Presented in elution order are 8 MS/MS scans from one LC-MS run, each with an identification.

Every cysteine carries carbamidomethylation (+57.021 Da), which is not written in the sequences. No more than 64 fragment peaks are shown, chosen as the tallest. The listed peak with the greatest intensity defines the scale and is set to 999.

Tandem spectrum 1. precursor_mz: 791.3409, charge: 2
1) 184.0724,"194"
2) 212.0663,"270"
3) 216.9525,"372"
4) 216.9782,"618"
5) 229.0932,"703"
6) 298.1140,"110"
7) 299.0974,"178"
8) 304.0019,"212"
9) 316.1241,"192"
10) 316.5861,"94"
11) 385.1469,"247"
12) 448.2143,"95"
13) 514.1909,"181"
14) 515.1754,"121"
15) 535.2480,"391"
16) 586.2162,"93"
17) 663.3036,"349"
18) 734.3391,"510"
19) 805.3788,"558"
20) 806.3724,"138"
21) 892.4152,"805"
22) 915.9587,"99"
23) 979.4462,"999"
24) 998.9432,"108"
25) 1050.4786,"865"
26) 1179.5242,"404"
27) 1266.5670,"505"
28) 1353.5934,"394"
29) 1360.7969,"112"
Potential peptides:
  NNSSEASSAAQSGSER | 0.99
Molecular formula: C58H96N22O30
Bond coverage: 11 of 15
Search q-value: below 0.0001
Measured neutral mass: 1580.667 Da
Peak annotations: b2-NH3+ at 212.0663, b2+ at 229.0932, b3-H2O+ at 298.1140, b3-NH3+ at 299.0974, b3+ at 316.1241, b4-H2O+ at 385.1469, y4+ at 448.2143, b5-H2O+ at 514.1909, b5-NH3+ at 515.1754, y5+ at 535.2480, b6-NH3+ at 586.2162, y6+ at 663.3036, y7+ at 734.3391, y8+ at 805.3788, y9+ at 892.4152, y10+ at 979.4462, y11+ at 1050.4786, y12+ at 1179.5242, y13+ at 1266.5670, y14+ at 1353.5934

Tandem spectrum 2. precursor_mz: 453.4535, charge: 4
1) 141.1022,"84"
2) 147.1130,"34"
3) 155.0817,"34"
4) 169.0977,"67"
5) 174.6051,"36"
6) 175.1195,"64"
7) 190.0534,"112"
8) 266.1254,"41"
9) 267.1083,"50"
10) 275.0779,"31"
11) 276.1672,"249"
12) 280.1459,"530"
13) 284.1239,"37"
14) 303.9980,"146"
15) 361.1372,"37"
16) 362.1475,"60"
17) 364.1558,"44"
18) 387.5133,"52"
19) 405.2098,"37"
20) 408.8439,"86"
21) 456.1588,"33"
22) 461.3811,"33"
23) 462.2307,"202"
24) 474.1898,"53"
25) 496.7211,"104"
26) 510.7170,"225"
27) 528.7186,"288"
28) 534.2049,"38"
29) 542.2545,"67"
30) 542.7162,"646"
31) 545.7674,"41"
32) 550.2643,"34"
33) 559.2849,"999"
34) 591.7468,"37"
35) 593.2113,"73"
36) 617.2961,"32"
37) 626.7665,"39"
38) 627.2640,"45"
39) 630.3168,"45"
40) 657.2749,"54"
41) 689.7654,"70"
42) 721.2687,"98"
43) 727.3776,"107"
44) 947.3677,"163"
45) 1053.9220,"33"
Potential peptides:
  (+42.01)-M(+15.99)EHHQPEHPAPGETR | 0.99
Molecular formula: C75H111N25O26S
Bond coverage: 12 of 14
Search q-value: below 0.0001
Measured neutral mass: 1809.785 Da
Peak annotations: internal-PA-CO at 141.1022, internal-PG at 155.0817, internal-PA at 169.0977, y1+ at 175.1195, b1+ at 190.0534, internal-HQ at 266.1254, internal-EH at 267.1083, y2+ at 276.1672, y5++ at 280.1459, internal-PGE at 284.1239, b5++ at 361.1372, b8+++ at 362.1475, y3+ at 405.2098, b3+ at 456.1588, y4+ at 462.2307, b7++ at 474.1898, b8-NH3++ at 534.2049, y5-NH3+ at 542.2545, b8++ at 542.7162, y10++ at 545.7674, y5+ at 559.2849, b4+ at 593.2113, b10++ at 626.7665, b10++ 13C at 627.2640, y6+ at 630.3168, b5-CH4SO+ at 657.2749, b5+ at 721.2687, y7+ at 727.3776, b7+ at 947.3677

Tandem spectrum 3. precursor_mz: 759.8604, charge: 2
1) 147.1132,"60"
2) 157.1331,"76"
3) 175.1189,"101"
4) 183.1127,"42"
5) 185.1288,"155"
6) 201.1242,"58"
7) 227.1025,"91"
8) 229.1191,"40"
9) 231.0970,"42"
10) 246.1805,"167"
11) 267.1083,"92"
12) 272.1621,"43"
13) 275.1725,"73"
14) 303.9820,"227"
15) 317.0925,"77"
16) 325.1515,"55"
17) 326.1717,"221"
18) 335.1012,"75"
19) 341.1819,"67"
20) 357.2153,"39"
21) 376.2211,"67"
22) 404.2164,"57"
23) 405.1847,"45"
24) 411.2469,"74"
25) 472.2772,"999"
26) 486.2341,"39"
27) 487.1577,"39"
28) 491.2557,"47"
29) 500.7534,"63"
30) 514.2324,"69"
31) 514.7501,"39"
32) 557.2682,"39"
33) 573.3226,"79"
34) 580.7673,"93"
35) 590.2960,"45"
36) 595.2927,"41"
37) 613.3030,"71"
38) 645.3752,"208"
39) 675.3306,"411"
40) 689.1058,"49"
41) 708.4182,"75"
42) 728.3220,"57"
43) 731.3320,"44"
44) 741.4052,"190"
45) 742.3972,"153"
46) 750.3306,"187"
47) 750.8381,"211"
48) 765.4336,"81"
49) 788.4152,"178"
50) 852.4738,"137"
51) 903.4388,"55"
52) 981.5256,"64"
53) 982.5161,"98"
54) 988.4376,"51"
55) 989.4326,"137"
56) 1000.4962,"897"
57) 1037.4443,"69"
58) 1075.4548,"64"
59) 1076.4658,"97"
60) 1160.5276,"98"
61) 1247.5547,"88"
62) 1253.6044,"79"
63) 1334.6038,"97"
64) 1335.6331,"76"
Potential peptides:
  LASSCPDLPSQTDK | 0.99
Molecular formula: C62H103N17O25S
Bond coverage: 8 of 13
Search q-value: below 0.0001
Measured neutral mass: 1517.706 Da
Peak annotations: y1+ at 147.1132, a2+ at 157.1331, b2+ at 185.1288, b3+ at 272.1621, internal-SSC-H2O at 317.0925, internal-PDL at 326.1717, internal-SSC at 335.1012, b4-H2O+ at 341.1819, y9++ at 500.7534, y10++ at 580.7673, y6+ at 675.3306, y7+ at 788.4152, y8+ at 903.4388, y9+ at 1000.4962, y10+ at 1160.5276, y11+ at 1247.5547, y12+ at 1334.6038

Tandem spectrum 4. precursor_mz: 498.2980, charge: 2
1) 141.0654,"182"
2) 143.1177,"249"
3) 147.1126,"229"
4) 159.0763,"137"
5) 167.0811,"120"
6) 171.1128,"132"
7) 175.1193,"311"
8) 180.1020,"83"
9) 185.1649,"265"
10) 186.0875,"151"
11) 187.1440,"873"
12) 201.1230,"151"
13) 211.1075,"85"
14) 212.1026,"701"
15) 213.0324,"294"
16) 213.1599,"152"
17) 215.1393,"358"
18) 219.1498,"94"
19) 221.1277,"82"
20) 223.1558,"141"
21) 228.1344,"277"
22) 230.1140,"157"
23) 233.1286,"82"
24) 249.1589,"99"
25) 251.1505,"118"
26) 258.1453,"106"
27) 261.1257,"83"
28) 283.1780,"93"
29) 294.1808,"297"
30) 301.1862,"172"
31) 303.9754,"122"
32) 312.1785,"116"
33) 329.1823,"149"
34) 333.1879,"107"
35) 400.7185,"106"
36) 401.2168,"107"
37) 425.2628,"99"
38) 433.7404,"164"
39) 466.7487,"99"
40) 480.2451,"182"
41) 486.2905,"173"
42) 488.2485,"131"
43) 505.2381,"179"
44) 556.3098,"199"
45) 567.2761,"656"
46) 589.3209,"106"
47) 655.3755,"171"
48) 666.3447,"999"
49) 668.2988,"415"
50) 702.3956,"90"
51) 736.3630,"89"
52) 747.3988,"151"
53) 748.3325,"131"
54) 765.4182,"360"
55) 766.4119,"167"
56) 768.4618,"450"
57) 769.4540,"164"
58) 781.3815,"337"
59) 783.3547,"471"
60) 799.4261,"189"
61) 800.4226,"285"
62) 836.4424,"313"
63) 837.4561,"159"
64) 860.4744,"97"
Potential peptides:
  VQLVSGPPAK | 0.90
Molecular formula: C45H78N12O13
Bond coverage: 4 of 9
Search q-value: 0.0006
Measured neutral mass: 994.581 Da
Peak annotations: y1+ at 147.1126, y2-NH3+ at 201.1230, b2-NH3+ at 211.1075, b2+ at 228.1344, y6+ at 556.3098, y7+ at 655.3755, y8+ at 768.4618
Likely interfering peptide: GTAVVSGEFK, 2+, precursor 497.76. Ions: b2+ at 159.0763, b3+ at 230.1140, y2+ at 294.1808, b4+ at 329.1823, y4+ at 480.2451, y5+ at 567.2761, y6+ at 666.3447, y7+ at 765.4182

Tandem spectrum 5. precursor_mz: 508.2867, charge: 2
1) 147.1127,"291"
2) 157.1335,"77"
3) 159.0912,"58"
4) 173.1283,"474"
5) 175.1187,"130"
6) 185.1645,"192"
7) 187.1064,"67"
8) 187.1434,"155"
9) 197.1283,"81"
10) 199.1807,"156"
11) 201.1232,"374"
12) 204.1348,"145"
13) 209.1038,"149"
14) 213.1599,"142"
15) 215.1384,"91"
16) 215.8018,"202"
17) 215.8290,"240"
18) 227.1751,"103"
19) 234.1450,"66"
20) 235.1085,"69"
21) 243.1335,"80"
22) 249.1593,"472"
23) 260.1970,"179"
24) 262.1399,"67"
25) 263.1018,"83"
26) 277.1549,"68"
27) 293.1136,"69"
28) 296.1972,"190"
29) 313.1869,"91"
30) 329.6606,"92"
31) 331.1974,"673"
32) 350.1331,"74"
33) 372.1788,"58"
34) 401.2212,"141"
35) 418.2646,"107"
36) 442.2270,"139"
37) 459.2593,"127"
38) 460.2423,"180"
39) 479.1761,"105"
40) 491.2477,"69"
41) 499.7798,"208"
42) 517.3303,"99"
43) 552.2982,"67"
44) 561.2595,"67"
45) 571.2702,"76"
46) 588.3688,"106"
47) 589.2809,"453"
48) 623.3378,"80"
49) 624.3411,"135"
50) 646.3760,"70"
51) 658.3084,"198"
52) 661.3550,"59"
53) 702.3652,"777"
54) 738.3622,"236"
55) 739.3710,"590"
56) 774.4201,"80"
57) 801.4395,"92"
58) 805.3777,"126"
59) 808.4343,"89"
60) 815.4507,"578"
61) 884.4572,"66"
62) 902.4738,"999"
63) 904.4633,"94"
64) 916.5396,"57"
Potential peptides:
  ISILEEPSK | 0.99
Molecular formula: C45H78N10O16
Bond coverage: 8 of 8
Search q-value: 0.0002
Measured neutral mass: 1014.559 Da
Peak annotations: y1+ at 147.1127, a2+ at 173.1283, internal-IL-CO at 199.1807, b2+ at 201.1232, internal-LE-CO at 215.1384, internal-IL at 227.1751, y2+ at 234.1450, internal-LE at 243.1335, b3-H2O+ at 296.1972, y3-H2O+ at 313.1869, y3+ at 331.1974, internal-LEE at 372.1788, y4-H2O+ at 442.2270, y4+ at 460.2423, y5-H2O+ at 571.2702, y5+ at 589.2809, y6+ at 702.3652, y7+ at 815.4507, y8+ at 902.4738

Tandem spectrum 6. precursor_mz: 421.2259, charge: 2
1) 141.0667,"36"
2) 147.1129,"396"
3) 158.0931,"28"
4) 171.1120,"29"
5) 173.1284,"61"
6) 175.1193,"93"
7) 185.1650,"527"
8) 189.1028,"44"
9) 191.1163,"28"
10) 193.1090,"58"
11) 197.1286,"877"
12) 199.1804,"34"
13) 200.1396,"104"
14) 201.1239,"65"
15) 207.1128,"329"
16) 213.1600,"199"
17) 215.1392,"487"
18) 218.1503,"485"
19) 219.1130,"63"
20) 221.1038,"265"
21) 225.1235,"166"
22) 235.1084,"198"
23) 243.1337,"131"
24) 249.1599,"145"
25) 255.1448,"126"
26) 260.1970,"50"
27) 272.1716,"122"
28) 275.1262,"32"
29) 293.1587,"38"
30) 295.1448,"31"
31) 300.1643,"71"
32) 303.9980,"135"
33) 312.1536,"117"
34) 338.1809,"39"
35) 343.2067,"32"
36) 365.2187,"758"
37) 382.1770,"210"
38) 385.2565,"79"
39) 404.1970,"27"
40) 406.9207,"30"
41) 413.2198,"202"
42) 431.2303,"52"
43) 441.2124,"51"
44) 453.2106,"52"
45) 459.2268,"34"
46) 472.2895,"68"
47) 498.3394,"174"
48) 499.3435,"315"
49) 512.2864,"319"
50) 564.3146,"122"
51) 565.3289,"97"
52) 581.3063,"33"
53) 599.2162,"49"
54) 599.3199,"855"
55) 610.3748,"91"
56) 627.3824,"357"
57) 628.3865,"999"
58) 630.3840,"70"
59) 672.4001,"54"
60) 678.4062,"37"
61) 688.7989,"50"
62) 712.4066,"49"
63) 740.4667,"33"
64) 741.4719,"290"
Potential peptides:
  ELSFFAK | 0.99
Molecular formula: C41H60N8O11
Bond coverage: 6 of 6
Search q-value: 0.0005
Measured neutral mass: 840.437 Da
Peak annotations: y1+ at 147.1129, y2-H2O+ at 200.1396, y2-NH3+ at 201.1239, a2+ at 215.1392, y2+ at 218.1503, b2-H2O+ at 225.1235, b2+ at 243.1337, y5++ at 300.1643, b3-H2O+ at 312.1536, y3+ at 365.2187, internal-SFF at 382.1770, internal-SFFA at 453.2106, b4-H2O+ at 459.2268, y4+ at 512.2864, y5-H2O+ at 581.3063, y5+ at 599.3199, y6+ at 712.4066
Likely interfering peptide: VLELIPR, 2+, precursor 420.27. Ions: y1+ at 175.1193, b2+ at 213.1600, y2+ at 272.1716, y3+ at 385.2565, y4+ at 498.3394, y5+ at 627.3824, y6+ at 740.4667

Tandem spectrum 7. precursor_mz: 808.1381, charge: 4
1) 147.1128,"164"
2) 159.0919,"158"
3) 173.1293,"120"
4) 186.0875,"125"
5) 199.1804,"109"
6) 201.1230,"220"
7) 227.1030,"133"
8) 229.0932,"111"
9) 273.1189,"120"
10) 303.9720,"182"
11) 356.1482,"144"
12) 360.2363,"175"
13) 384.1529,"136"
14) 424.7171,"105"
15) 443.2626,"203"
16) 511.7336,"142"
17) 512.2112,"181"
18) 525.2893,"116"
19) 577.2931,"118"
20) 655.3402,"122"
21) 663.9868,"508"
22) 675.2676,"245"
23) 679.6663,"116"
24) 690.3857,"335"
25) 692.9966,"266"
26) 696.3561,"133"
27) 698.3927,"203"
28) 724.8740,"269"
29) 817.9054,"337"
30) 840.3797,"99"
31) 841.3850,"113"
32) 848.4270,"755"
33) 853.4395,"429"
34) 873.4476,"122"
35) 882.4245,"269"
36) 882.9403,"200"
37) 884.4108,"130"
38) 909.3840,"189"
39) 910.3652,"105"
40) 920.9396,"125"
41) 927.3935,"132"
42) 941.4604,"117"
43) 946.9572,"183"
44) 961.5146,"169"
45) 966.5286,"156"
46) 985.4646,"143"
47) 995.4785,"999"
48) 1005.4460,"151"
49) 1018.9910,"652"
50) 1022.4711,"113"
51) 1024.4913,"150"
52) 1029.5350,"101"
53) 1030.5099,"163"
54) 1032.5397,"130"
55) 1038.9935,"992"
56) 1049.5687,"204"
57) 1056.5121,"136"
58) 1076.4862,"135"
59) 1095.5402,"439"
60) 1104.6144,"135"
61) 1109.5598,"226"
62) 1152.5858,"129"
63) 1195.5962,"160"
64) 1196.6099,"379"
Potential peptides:
  ESGQQYFSIISPEEWGTSRPHDFLGAYK | 0.90
Molecular formula: C147H209N37O46
Bond coverage: 12 of 27
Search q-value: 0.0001
Measured neutral mass: 3228.523 Da
Peak annotations: y1+ at 147.1128, immonium W at 159.0919, internal-SI-CO at 173.1293, internal-GQ at 186.0875, internal-SI at 201.1230, internal-PE at 227.1030, internal-SGQ at 273.1189, internal-PEE at 356.1482, b4-H2O+ at 384.1529, b5-H2O+ at 512.2112, y17+++ at 663.9868, b6-H2O+ at 675.2676, y18+++ at 692.9966, y12++ at 696.3561, y6+ at 698.3927, y13++ at 724.8740, y14++ at 817.9054, y15++ at 882.4245, b8-H2O+ at 909.3840, b8-NH3+ at 910.3652, b8+ at 927.3935, y16++ at 946.9572, y17++ at 995.4785, b9-H2O+ at 1022.4711, y9-H2O+ at 1029.5350, y9-NH3+ at 1030.5099, y18++ at 1038.9935, y19++ at 1095.5402, y21++ at 1195.5962

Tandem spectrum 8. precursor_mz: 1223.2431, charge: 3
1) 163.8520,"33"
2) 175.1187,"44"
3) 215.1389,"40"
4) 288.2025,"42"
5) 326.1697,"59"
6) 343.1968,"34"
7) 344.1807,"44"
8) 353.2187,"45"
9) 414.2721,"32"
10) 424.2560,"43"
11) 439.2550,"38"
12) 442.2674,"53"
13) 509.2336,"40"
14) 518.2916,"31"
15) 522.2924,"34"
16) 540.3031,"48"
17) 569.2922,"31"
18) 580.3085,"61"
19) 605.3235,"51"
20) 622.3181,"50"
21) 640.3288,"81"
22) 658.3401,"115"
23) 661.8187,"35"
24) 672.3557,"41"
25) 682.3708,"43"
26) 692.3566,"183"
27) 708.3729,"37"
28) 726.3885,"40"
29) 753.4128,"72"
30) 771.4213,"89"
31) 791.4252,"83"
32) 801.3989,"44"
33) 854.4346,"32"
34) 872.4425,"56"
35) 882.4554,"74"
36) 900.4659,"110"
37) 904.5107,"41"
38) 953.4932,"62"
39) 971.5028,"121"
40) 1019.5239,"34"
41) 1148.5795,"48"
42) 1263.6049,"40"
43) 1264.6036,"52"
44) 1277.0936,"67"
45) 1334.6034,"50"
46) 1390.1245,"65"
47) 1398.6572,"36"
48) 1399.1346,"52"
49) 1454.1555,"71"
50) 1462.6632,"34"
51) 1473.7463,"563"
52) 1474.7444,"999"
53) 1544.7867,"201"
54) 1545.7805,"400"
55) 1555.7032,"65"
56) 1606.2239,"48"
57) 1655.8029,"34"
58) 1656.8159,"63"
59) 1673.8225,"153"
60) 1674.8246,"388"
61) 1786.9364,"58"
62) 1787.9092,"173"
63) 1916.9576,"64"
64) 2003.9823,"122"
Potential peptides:
  EITLTWQQDGEDLTQDMELVETRPSGDGTFQK | 0.90
Molecular formula: C156H243N41O59S
Bond coverage: 9 of 31
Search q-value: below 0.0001
Measured neutral mass: 3666.707 Da
Peak annotations: a2+ at 215.1389, b3-H2O+ at 326.1697, b3+ at 344.1807, b4-H2O+ at 439.2550, b5-H2O+ at 540.3031, y5+ at 580.3085, y12++ at 661.8187, b7-H2O+ at 854.4346, b7+ at 872.4425, y23++ at 1277.0936, y24++ at 1334.6034, y25-NH3++ at 1390.1245, y26-NH3++ at 1454.1555, y26++ at 1462.6632, y27++ at 1555.7032, y28++ at 1606.2239

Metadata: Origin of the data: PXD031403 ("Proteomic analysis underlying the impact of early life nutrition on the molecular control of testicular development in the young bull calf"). Species: Bos taurus. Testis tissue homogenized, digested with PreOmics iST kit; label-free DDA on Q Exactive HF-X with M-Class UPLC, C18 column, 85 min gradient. Experimental condition: material: testes parenchyma. The digesting enzyme was trypsin. MS2 fragmentation method: HCD.